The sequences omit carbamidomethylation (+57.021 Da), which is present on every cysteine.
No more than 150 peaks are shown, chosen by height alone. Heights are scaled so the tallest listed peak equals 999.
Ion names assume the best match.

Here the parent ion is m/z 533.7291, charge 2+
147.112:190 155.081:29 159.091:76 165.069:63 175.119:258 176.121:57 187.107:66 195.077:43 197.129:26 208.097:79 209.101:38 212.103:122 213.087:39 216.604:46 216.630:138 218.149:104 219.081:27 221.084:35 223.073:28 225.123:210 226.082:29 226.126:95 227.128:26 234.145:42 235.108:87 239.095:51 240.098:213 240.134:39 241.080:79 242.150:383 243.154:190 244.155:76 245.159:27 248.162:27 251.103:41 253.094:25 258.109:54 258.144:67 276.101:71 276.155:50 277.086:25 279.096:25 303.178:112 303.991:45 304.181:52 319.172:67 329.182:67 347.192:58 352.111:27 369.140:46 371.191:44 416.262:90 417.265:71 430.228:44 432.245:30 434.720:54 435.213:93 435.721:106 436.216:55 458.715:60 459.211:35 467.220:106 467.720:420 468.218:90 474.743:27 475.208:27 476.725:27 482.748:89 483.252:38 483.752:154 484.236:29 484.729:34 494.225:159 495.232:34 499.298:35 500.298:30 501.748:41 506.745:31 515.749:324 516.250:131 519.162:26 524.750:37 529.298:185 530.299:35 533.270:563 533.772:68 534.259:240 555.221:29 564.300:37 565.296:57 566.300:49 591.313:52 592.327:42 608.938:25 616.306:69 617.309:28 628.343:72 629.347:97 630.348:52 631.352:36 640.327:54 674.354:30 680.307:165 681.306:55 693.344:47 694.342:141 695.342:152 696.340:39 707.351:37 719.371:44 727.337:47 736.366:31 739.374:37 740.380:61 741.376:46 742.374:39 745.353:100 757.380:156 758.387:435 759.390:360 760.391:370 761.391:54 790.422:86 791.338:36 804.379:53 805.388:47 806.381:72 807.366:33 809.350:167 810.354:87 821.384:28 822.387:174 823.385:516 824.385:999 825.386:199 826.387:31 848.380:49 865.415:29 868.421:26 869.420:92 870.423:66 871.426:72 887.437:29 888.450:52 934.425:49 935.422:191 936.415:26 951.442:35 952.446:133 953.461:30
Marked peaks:
| m/z | ion |
|---|---|
| 147.112 | y_1 |
| 159.091 | W immonium |
| 218.149 | y_2 |
| 240.098 | b_2-H2O |
| 241.080 | b_2-NH3 |
| 258.109 | b_2 |
| 329.182 | y_3-H2O |
| 347.192 | y_3 |
| 369.140 | b_3-H2O |
| 430.228 | y_4-CH4SO |
| 494.225 | y_4 |
| 495.232 | y_4 isotope |
| 555.221 | b_4-H2O |
| 616.306 | y_5-CH4SO |
| 617.309 | y_5-CH4SO isotope |
| 680.307 | y_5 |
| 681.306 | y_5 isotope |
| 745.353 | y_6-CH4SO |
| 791.338 | y_6-H2O |
| 809.350 | y_6 |
| 810.354 | y_6 isotope |
Top hit: EQEWM(+15.99)EAK
Probability correct: 0.90
Molecular formula: C45H67N11O17S | Calculated monoisotopic mass: 1065.4437 Da | Error: -0.1 ppm | Intensity explained: 13% | Bond coverage: 6 of 7 | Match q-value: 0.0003 | Source protein: procollagen-proline 3-dioxygenase (P3H3, A0AAA9T1J2) | Position in protein: 699-706 | Organism: Bos taurus | Residues whose order the peaks leave open: E1-Q2

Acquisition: Origin (species): Bos taurus. Sample conditions: material: testes parenchyma. Digestion protease: trypsin. Which instrument and fragmentation? Q Exactive and HCD.